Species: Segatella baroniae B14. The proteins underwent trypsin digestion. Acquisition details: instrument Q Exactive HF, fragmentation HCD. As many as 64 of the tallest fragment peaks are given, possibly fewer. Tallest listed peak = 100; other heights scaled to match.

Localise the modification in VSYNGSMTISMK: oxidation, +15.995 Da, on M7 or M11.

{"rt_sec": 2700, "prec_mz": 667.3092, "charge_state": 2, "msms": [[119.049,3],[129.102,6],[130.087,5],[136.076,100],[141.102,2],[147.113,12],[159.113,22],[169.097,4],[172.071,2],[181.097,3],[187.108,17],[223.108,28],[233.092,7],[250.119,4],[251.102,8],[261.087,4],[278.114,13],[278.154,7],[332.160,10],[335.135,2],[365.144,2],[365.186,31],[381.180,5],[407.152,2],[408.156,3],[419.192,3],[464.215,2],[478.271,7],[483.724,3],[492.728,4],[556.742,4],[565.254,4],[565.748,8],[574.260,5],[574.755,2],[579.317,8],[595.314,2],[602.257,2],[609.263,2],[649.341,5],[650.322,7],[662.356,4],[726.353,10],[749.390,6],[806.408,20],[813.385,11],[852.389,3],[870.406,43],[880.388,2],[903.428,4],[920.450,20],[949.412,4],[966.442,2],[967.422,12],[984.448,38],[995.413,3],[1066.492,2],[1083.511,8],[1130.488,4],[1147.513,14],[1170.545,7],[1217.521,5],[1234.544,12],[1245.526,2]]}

y2 at 278.154, y3 at 365.186 and y5 at 579.317 can be explained by M7 but not by M11. The modified residue is M7: VSYNGSM[Oxidation]TISMK.

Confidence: confident, 99%
Ions assigned: 147.113 y1, 278.154 y2, 365.186 y3, 478.271 y4, 579.317 y5, 726.353 y6, 813.385 y7, 870.406 y8, 984.448 y9, 492.728 y9++, 1147.513 y10, 574.260 y10++, 1234.544 y11, 187.108 b2, 464.215 b4, 129.102 y1-H2O, 130.087 y1-NH3, 662.356 y6-CH4SO, 749.390 y7-CH4SO, 806.408 y8-CH4SO, 852.389 y8-H2O, 920.450 y9-CH4SO, 966.442 y9-H2O, 967.422 y9-NH3, 483.724 y9-H2O++, 1083.511 y10-CH4SO, 1130.488 y10-NH3, 565.254 y10-H2O++, 565.748 y10-NH3++, 1170.545 y11-CH4SO, 1217.521 y11-NH3, 609.263 y11-NH3++, 169.097 b2-H2O, 332.160 b3-H2O, 159.113 a2, 172.071 int NG, 223.108 int SY-CO, 233.092 int SY-H2O, 250.119 int YN-CO, 251.102 int SY, 278.114 int YN, 335.135 int YNG, 365.144 int SYN, 136.076 immonium Y